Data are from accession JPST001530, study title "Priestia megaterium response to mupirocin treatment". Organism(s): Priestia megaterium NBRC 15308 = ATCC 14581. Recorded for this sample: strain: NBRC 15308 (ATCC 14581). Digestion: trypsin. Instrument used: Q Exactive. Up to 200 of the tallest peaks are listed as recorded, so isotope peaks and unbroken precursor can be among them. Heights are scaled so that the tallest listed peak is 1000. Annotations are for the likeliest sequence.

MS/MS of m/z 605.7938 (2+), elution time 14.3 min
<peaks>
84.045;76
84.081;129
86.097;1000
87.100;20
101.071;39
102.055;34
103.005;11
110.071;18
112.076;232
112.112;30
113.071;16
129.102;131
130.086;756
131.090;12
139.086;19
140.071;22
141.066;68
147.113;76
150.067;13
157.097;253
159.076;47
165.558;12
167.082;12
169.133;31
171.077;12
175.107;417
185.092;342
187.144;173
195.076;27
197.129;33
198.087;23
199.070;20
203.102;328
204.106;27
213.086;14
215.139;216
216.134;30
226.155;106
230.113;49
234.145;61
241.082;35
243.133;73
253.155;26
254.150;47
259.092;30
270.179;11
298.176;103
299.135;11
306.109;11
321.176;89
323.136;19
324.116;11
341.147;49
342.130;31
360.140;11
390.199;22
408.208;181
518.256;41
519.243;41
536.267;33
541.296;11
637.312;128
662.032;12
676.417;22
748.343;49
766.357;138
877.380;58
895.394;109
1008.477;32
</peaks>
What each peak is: 147.11 y1 +K, 234.15 y2 +S, 321.18 y3 +S, 408.21 y4 +S, 536.27 y5 +Q, 637.31 y6 +T, 766.36 y7 +E, 895.39 y8 +E, 1008.48 y9 +I, 203.10 b2 +TT, 129.10 y1-H2O, 130.09 y1-NH3, 216.13 y2-H2O, 390.20 y4-H2O, 518.26 y5-H2O, 519.24 y5-NH3, 748.34 y7-H2O, 877.38 y8-H2O, 185.09 b2-H2O, 298.18 b3-H2O, 175.11 a2, 187.14 TI-CO internal, 197.13 TI-H2O internal, 215.14 TI internal, 230.11 TQ internal, 241.08 EE-H2O internal, 243.13 IE internal, 259.09 EE internal, 342.13 EET-H2O internal, 360.14 EET internal, 84.05 immonium E-H2O, 84.08 immonium K-NH3, 86.10 immonium L/I, 101.07 immonium Q, 102.06 immonium E, 87.10 immonium L/I 13C, 131.09 y1-NH3 13C, 204.11 b2 13C
Match: TTIEETQSSSK (0.99)
Calculated mass: 1209.5725 Da
Error: +0.5 ppm
Share of listed intensity explained: 81%
Species: Priestia megaterium
Observed mass: 1209.573 Da
Residues the ladder does not order: none